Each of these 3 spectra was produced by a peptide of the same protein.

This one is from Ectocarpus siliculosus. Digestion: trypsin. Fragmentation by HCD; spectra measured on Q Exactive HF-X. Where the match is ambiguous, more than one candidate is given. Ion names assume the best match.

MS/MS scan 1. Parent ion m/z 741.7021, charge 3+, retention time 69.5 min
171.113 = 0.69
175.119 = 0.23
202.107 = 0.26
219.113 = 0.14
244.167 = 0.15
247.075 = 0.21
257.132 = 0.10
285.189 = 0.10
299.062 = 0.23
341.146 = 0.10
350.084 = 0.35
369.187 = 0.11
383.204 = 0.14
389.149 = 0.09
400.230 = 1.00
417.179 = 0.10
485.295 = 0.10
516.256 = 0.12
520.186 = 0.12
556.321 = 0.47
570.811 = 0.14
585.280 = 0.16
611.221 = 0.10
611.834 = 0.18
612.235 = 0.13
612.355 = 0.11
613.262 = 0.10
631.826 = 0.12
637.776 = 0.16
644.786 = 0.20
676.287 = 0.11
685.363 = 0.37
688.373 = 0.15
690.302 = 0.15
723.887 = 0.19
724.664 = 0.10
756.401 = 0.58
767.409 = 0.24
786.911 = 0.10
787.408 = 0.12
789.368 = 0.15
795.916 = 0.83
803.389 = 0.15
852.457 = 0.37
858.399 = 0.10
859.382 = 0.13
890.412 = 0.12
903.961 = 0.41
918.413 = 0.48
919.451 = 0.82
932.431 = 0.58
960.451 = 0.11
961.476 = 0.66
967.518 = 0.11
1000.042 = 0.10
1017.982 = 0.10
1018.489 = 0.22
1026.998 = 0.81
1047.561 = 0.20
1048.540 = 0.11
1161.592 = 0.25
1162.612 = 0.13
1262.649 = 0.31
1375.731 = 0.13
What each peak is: 171.11: b2, 175.12: y1, 247.08: int(MD), 350.08: int(MDC), 383.20: y4-17, 389.15: int(DCLG), 400.23: y4, 417.18: b4, 520.19: b5, 556.32: y6, 631.83: y12^2, 685.36: y7, 688.37: y13^2, 690.30: b7, 723.89: y14^2, 756.40: y8, 767.41: y15^2, 786.91: y16-18^2, 787.41: y16-17^2, 795.92: y16^2, 852.46: y17^2, 903.96: y18^2, 961.48: y19^2, 1017.98: y20-18^2, 1018.49: y20-17^2, 1027.00: y20^2, 1047.56: y10, 1161.59: y11, 1262.65: y12, 1375.73: y13
Best match: AVMDCLGSALTNKYAEGVPGAR [very strong, 99%]

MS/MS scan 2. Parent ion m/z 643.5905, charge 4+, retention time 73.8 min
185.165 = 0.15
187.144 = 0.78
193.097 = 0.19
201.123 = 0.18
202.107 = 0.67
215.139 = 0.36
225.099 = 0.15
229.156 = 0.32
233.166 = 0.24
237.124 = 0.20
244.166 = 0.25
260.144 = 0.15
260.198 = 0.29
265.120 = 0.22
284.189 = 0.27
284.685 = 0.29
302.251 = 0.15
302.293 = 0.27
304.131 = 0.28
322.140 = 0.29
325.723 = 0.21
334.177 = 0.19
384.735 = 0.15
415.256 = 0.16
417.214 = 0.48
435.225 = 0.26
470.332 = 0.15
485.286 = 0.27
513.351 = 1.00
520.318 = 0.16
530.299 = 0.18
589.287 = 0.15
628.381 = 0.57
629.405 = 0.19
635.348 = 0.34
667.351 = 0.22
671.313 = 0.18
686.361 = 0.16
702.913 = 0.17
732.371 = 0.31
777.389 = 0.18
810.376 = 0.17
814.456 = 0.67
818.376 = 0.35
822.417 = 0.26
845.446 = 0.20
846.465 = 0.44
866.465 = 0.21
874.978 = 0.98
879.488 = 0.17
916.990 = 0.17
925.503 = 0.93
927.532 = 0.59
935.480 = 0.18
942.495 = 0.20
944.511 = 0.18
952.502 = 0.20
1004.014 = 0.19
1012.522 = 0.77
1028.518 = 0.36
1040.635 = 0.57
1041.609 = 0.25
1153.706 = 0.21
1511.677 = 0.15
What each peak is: 187.14: int(TI-28), 215.14: int(TI), 237.12: int(YT-28), 244.17: y2, 265.12: int(YT), 304.13: int(GYT-18), 322.14: int(GYT), 334.18: b3, 417.21: b4-18, 435.23: b4, 513.35: y4, 530.30: b5-18, 628.38: y5, 702.91: y11^2, 814.46: y6, 846.47: y14^2, 866.47: y15-17^2, 874.98: y15^2, 916.99: y16-17^2, 925.50: y16^2, 927.53: y7, 1004.01: y17-17^2, 1012.52: y17^2, 1040.64: y8, 1153.71: y9
Best match: LGYTIC(pam)TGGTENHLLLWDLRPK [strong, 90%]

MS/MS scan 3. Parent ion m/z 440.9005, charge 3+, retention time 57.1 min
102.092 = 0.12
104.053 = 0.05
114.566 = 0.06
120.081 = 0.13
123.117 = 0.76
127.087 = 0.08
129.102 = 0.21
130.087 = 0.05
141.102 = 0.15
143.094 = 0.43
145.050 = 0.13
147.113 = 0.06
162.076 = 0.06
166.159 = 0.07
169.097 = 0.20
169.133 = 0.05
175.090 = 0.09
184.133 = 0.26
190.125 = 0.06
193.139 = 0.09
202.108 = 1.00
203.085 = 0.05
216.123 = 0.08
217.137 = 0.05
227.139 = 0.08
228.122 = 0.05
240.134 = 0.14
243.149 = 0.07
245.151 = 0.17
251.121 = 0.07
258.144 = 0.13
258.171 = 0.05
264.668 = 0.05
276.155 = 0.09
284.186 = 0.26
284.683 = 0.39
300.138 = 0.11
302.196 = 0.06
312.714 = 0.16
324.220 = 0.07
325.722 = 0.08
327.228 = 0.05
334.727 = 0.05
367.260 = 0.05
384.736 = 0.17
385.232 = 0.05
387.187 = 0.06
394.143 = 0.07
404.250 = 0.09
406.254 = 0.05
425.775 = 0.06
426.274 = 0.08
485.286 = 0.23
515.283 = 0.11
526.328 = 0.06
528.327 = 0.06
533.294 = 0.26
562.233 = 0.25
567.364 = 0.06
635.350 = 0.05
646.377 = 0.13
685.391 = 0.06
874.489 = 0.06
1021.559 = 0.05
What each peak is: 104.05: Imm-M, 120.08: Imm-F, 129.10: y1-18, 130.09: y1-17, 141.10: a2, 147.11: y1, 169.10: b2, 258.14: y2-18, 276.16: y2, 300.14: b3, 387.19: int(EKE), 394.14: int(MFD), 404.25: y3, 515.28: y4-18, 533.29: y4, 562.23: b5, 646.38: y5, 874.49: y7, 1021.56: y8
Best match: PAMFDLIEKEK [very strong, 99%]

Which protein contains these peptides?
Serine hydroxymethyltransferase (SHMT2, D8LFD6).

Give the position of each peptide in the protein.
PAMFDLIEKEK (21-31), AVMDCLGSALTNKYAEGVPGAR (50-71), LGYTICTGGTENHLLLWDLRPK (329-350).

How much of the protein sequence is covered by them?
55 of 471 residues covered (12%).